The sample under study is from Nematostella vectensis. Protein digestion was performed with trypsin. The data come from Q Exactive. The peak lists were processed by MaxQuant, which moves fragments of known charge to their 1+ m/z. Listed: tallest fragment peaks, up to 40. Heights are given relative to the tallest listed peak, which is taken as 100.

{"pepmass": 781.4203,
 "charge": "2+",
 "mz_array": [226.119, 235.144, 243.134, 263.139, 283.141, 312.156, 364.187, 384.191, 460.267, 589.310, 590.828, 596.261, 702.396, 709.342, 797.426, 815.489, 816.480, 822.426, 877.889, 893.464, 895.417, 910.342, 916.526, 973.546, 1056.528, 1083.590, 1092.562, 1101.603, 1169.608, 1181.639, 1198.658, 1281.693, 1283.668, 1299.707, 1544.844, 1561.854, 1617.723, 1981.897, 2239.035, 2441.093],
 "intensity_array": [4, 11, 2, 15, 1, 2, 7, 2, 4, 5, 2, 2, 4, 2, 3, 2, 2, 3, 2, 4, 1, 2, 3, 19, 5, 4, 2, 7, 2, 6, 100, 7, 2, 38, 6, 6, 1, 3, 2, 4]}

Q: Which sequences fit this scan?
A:
#1 YVTPQGTLLEWVR (confident, 99%)

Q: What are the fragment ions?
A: int. PQ at 226.12; a2 at 235.14; int. LE at 243.13; b2 at 263.14; int. PQG at 283.14; b3 at 364.19; int. TPQG at 384.19; y3 at 460.27; y10-H2O++ at 590.83; y5 at 702.40; y7 at 916.53; y9-H2O at 1083.59; y9 at 1101.60; y10-NH3 at 1181.64; y10 at 1198.66; y11-H2O at 1281.69; y11 at 1299.71

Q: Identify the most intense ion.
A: You are looking at y10 at m/z 1198.658, which corresponds to the last 10 residues (PQGTLLEWVR), charge 1+.

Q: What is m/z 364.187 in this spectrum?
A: At m/z 364.187 the ion is b3, which denotes the first 3 residues (YVT), charge 1+.

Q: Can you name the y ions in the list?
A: y3, y5, y7, y9, y10 and y11.